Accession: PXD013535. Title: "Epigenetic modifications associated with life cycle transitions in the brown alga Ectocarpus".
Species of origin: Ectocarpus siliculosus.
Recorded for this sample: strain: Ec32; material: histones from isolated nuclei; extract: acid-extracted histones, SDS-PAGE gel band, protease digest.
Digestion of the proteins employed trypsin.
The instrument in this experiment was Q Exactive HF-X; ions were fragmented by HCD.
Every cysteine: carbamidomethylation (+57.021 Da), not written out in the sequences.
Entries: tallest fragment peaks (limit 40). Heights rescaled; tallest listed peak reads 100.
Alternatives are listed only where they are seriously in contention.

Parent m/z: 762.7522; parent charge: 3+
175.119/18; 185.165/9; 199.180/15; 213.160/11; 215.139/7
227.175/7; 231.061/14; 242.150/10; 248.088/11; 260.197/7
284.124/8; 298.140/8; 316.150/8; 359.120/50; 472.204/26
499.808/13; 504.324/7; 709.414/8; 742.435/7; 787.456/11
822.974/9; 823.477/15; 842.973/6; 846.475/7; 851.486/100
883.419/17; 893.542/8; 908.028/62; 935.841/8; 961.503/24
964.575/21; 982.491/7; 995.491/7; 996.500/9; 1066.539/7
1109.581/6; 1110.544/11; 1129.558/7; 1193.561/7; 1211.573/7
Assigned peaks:
y1 175.119
y8 2+ 499.808
y13 2+ 787.456
y14 2+ 822.974
y15 2+ 851.486
y16 2+ 908.028
y17 2+ 964.575
b2 231.061
b3 359.120
b4 472.204
y15-NH3 2+ 842.973
LI-CO internal 199.180
LI internal 227.175
QL internal 242.150
DSI-H2O internal 298.140
DSI internal 316.150
y14 2+ isotope 823.477
Candidate peptides: {"DDQLIGAYILADSIKEPLRR": "90%"}
PTMs: none; Intensity explained: 66%; Observed mass: 2285.235 Da